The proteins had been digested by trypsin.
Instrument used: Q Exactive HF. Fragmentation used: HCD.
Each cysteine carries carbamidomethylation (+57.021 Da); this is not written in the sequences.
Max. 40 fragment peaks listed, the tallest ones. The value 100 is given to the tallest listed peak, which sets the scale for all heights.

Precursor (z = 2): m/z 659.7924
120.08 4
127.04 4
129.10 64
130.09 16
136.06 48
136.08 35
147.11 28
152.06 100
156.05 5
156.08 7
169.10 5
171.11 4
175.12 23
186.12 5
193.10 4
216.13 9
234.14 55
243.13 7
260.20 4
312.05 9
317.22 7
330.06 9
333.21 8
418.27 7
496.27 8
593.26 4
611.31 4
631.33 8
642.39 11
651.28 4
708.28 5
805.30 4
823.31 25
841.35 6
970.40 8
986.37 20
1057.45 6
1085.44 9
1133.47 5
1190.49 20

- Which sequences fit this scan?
  KGYEDDDYVSK
Match probability: 0.99

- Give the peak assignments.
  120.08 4 unassigned
127.04 4 unassigned
129.10 64 y1-H2O
130.09 16 y1-NH3
136.06 48 unassigned
136.08 35 imm(Y)
147.11 28 y1
152.06 100 unassigned
156.05 5 unassigned
156.08 7 unassigned
169.10 5 b2-NH3
171.11 4 unassigned
175.12 23 unassigned
186.12 5 b2
193.10 4 unassigned
216.13 9 y2-H2O
234.14 55 y2
243.13 7 unassigned
260.20 4 unassigned
312.05 9 unassigned
317.22 7 unassigned
330.06 9 unassigned
333.21 8 y3
418.27 7 unassigned
496.27 8 y4
593.26 4 b5
611.31 4 y5
631.33 8 unassigned
642.39 11 unassigned
651.28 4 prec-NH3++
708.28 5 b6
805.30 4 b7-H2O
823.31 25 b7
841.35 6 y7
970.40 8 y8
986.37 20 b8
1057.45 6 a9
1085.44 9 b9
1133.47 5 y9
1190.49 20 y10